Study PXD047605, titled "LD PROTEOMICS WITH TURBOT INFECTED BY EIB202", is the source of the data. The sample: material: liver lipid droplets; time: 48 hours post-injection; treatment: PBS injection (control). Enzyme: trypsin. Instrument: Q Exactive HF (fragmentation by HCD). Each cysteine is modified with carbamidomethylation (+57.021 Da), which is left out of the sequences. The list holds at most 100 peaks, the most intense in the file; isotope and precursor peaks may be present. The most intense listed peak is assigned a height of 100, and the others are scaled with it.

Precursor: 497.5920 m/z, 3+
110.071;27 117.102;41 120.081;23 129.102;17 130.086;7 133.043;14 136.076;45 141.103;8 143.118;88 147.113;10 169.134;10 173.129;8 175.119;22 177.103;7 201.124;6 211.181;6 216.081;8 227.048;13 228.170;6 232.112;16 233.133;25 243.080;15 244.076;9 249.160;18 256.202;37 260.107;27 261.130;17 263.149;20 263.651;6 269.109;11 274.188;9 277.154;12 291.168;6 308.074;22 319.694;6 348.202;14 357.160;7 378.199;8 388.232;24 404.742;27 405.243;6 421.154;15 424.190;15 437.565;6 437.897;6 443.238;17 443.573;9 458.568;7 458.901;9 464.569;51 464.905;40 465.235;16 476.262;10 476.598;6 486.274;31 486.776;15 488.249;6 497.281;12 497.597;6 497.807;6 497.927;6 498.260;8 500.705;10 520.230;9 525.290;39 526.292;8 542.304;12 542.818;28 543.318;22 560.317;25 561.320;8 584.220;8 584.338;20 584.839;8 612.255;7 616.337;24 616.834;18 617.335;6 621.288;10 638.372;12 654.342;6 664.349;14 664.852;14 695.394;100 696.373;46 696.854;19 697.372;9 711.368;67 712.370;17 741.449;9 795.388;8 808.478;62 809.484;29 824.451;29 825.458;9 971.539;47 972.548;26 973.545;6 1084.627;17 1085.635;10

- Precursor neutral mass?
  First m/z − 1.00728, then × 3: 1489.754 Da.

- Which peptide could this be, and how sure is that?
    VCM[Oxidation]LYLGLHNVR (confidence 0.99)

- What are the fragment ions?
  175.119 = y1 | 274.188 = y2 | 388.232 = y3 | 525.290 = y4 | 263.149 = y4++ | 638.372 = y5 | 319.694 = y5++ | 695.394 = y6 | 348.202 = y6++ | 808.478 = y7 | 404.742 = y7++ | 971.539 = y8 | 486.274 = y8++ | 1084.627 = y9 | 542.818 = y9++ | 616.337 = y10++ | 464.569 = y11+++ | 260.107 = b2 | 520.230 = b4 | 584.338 = y10-CH4SO++ | 232.112 = a2 | 476.262 = precursor-CH4SO+++ | 424.190 = int M[Oxidation]LY | 584.220 = int CM[Oxidation]LY | 110.071 = immonium H | 133.043 = immonium C(cam) | 136.076 = immonium Y | 263.651 = y4++ iso1 | 405.243 = y7++ iso1 | 464.905 = y11+++ iso1 | 465.235 = y11+++ iso2 | 476.598 = precursor-CH4SO+++ iso1 | 486.776 = y8++ iso1 | 526.292 = y4 iso1 | 543.318 = y9++ iso1 | 584.839 = y10-CH4SO++ iso1 | 616.834 = y10++ iso1 | 617.335 = y10++ iso2 | 809.484 = y7 iso1 | 972.548 = y8 iso1 | 973.545 = y8 iso2 | 1085.635 = y9 iso1